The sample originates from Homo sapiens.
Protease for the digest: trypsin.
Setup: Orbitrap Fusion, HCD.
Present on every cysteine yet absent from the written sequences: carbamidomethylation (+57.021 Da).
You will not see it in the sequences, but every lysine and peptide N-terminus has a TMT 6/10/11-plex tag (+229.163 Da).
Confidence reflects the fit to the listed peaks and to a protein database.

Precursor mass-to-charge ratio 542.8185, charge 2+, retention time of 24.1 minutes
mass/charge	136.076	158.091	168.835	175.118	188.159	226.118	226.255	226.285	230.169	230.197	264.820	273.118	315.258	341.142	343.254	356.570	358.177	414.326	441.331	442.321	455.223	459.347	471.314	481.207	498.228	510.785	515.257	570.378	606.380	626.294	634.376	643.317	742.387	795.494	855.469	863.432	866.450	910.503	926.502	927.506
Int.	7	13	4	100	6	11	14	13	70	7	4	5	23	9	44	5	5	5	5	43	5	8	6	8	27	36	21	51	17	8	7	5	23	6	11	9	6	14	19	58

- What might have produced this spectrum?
  LVQPQDR (highly likely)

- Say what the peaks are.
  175.118: y_1+; 230.169: intact tag; 570.378: b_3+; 343.254: b_1+; 442.321: b_2+; 498.228: y_4-NH3+; 742.387: y_6+; 315.258: a_1+; 515.257: y_4+; 910.503: b_6+; 158.091: y_1-NH3+; 226.118: QP internal; 341.142: PQD internal; 626.294: y_5-NH3+; 795.494: b_5+; 643.317: y_5+; 273.118: y_2-NH3+; 414.326: a_2+